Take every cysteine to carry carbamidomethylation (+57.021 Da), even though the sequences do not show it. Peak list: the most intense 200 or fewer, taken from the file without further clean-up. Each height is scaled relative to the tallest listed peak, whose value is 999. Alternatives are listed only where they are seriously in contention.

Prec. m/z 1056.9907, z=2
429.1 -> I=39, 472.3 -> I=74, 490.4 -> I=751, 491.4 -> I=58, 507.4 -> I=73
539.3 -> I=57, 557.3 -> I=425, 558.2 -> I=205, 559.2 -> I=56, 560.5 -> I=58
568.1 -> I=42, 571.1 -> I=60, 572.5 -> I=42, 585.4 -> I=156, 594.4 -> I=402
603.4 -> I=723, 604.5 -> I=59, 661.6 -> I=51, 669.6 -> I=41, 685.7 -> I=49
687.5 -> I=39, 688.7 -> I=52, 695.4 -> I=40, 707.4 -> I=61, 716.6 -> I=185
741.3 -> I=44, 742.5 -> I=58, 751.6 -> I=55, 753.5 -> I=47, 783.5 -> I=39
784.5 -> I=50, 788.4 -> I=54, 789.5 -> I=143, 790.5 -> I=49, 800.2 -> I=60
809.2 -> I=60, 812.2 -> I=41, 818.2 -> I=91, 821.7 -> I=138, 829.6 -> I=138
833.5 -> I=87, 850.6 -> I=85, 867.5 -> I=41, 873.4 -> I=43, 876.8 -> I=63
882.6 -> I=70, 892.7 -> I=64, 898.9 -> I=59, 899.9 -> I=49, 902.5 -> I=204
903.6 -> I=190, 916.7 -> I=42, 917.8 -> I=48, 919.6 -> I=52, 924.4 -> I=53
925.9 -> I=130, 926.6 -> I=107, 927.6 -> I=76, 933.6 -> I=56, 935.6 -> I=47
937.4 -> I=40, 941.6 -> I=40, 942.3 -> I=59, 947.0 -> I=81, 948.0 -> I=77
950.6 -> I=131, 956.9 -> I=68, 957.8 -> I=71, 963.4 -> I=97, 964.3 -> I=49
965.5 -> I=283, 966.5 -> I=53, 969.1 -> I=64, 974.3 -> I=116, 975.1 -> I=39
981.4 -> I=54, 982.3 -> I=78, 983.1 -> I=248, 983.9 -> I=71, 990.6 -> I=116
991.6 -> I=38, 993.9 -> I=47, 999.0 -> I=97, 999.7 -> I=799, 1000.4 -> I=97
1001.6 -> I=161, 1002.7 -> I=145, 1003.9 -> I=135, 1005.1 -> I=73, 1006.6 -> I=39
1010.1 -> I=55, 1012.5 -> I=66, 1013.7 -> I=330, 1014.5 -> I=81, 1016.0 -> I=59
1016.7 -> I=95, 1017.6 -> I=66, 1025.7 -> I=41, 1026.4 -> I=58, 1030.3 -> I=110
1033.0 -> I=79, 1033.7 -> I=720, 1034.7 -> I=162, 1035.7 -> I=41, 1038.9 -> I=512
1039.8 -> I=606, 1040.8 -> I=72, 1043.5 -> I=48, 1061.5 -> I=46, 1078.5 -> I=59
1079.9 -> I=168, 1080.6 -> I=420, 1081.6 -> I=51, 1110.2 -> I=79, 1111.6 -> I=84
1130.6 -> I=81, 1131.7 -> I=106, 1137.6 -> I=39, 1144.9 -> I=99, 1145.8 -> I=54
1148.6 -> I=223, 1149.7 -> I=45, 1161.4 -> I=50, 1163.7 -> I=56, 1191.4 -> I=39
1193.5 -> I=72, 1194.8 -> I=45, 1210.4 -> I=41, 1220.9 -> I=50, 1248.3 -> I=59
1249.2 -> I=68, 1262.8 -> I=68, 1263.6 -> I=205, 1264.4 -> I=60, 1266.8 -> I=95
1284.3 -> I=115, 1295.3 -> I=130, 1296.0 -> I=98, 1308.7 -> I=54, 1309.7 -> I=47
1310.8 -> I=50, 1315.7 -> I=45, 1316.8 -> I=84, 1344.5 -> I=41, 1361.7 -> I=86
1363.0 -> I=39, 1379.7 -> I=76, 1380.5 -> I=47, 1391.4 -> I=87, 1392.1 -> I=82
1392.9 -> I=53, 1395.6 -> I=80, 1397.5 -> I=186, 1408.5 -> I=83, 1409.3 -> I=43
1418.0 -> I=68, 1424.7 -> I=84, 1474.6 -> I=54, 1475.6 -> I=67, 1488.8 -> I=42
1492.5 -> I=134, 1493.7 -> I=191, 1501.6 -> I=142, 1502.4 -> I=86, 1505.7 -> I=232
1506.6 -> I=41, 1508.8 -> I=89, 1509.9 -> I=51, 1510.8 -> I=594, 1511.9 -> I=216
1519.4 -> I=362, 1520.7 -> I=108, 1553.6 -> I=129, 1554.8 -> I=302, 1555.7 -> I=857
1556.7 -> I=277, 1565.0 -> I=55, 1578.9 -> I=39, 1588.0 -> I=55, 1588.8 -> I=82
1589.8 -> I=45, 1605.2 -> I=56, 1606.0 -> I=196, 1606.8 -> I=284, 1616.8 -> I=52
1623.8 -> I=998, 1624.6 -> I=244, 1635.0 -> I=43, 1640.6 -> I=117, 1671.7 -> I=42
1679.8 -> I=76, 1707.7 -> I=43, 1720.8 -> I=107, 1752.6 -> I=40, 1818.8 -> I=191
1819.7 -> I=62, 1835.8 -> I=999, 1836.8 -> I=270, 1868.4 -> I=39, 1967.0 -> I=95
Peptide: DFSEENKDDGFLILPDMK
Confidence: high
Elemental formula: C93H141N21O33S | Monoisotopic mass: 2111.9721 Da | Precursor mass error: -2.5 ppm | Share of listed intensity explained: 42% | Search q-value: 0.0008 | Precursor neutral mass: 2111.967 Da | Order not shown by the fragments: F2-E4, N6-K7
Annotation:
y(4)-H2O	472.3
y(4)	490.4
y(4) isotope	491.4
y(5)-H2O	585.4
y(5)	603.4
y(5) isotope	604.5
y(6)	716.6
y(14)²⁺	818.2
y(7)	829.6
b(7)-NH3	833.5
b(7)	850.6
a(8)	937.4
b(8)	965.5
b(8) isotope	966.5
y(17)²⁺	999.7
y(9)-NH3	1016.7
y(9)-NH3 isotope	1017.6
y(9)	1033.7
y(9) isotope	1034.7
b(9)	1080.6
b(9) isotope	1081.6
y(10)-H2O	1130.6
y(10)-NH3	1131.7
b(10)	1137.6
y(10)	1148.6
y(10) isotope	1149.7
y(11)	1263.6
y(11) isotope	1264.4
b(12)-H2O	1379.7
b(12)	1397.5
y(13)-NH3	1488.8
b(13)-NH3	1493.7
y(13)	1505.7
y(13) isotope	1506.6
b(13)	1510.8
b(13) isotope	1511.9
b(14)-NH3	1606.8
b(14)	1623.8
b(14) isotope	1624.6
y(14)	1635.0
b(15)	1720.8
b(16)-NH3	1818.8
b(16)-NH3 isotope	1819.7
b(16)	1835.8
b(16) isotope	1836.8
b(17)	1967.0

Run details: Sample source (organism): Saccharomyces cerevisiae. Sample details: run type: fraction series; material: mother cells; time: one synchronized cell cycle from virgin G1 cells; fraction: 1. Protease for the digest: trypsin. Measurements were performed with LTQ Orbitrap as the instrument. Fragment masses are of low resolution, good to about 0.5 m/z.